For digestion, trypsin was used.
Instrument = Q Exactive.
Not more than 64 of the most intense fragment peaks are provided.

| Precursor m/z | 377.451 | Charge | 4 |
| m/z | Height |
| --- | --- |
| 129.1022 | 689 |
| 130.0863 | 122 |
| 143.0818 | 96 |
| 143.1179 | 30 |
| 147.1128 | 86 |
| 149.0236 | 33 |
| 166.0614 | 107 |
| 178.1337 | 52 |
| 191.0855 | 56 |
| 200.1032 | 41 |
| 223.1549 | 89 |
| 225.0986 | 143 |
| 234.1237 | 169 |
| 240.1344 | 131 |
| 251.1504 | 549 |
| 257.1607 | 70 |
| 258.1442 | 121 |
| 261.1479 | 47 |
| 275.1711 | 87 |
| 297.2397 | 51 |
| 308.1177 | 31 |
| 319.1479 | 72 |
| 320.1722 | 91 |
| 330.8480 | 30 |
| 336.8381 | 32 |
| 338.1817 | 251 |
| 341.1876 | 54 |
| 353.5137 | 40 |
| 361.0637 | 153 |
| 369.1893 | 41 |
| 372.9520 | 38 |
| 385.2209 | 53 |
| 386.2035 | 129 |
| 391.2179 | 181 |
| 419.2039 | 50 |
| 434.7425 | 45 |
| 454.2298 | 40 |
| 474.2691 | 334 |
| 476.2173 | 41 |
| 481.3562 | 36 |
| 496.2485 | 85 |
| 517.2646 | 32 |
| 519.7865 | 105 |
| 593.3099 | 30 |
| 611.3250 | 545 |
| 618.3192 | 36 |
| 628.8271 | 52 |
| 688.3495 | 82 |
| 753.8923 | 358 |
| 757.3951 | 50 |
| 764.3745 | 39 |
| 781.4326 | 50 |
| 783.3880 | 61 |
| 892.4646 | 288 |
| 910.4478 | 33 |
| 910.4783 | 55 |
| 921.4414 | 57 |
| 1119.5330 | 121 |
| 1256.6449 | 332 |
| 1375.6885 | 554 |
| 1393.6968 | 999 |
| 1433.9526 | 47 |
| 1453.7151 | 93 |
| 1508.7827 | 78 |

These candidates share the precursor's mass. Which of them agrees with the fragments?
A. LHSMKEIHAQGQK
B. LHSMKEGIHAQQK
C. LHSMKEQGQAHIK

Which one? B, LHSMKEGIHAQQK.

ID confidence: confident, 99%
Ions assigned: 129.10 [y1-H2O], 130.09 [y1-NH3], 147.11 [y1], 200.10 [int(AQ)], 223.15 [a2], 225.10 [int(HS)], 251.15 [b2], 257.16 [y2-H2O], 258.14 [y2-NH3], 261.15 [y7(3+)], 275.17 [y2], 320.17 [b3-H2O], 338.18 [b3], 372.95 [precursor-H2O(4+)], 385.22 [y3-H2O], 386.20 [y3-NH3], 391.22 [y7(2+)], 454.23 [b12(3+)], 474.27 [y4], 476.22 [int(SMKE)], 517.26 [b9(2+)], 519.79 [y9(2+)], 611.33 [y5], 628.83 [y11(2+)], 688.35 [y12-H2O(2+)], 753.89 [precursor(2+)], 781.43 [y7], 783.39 [b7], 892.46 [y8-H2O], 910.48 [y8], 1256.64 [y11], 1375.69 [y12-H2O], 1393.70 [y12]